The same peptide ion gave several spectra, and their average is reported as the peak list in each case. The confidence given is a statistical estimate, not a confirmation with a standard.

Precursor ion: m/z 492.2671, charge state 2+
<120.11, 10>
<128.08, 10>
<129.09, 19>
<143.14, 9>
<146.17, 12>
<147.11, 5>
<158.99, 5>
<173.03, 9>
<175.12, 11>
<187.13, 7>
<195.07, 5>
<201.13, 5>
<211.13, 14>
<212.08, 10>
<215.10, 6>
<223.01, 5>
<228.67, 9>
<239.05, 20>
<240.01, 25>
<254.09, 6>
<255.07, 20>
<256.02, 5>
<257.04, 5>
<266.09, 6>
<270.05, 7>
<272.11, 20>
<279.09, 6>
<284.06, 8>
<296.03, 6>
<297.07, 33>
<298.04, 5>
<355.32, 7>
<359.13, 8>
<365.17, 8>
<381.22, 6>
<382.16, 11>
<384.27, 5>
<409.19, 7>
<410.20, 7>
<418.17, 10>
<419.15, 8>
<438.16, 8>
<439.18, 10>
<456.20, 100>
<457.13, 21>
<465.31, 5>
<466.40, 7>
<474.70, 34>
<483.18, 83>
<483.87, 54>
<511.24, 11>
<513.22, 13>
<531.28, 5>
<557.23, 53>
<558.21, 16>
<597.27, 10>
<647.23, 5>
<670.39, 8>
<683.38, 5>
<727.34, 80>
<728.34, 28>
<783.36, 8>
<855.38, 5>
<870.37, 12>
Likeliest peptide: QQGLTPSPR (0.99)
Modified residues: none | Formula: C41H70N14O14 | Explained intensity: 62% | Order not shown by the fragments: none
Ions assigned: y1 (175.12), y4++ (228.67), b2-H2O (239.05), b2-NH3 (240.01), y2-H2O (254.09), y2-NH3 (255.07), b2 (257.04), y2 (272.11), y5++ (279.09), b3-H2O (296.03), b3-NH3 (297.07), y3 (359.13), b4-H2O (409.19), y4-H2O (438.16), y4-NH3 (439.18), y4 (456.20), y4 isotope (457.13), prec-H2O++ (483.18), b5-NH3 (511.24), y5 (557.23), y5 isotope (558.21), a6 (597.27), y6 (670.39), y7 (727.34), y7 isotope (728.34), y8 (855.38)

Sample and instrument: The biological source of the sample is Zea mays. The peptide ions were fragmented by HCD. Expect fragment mass errors of up to 0.5 m/z.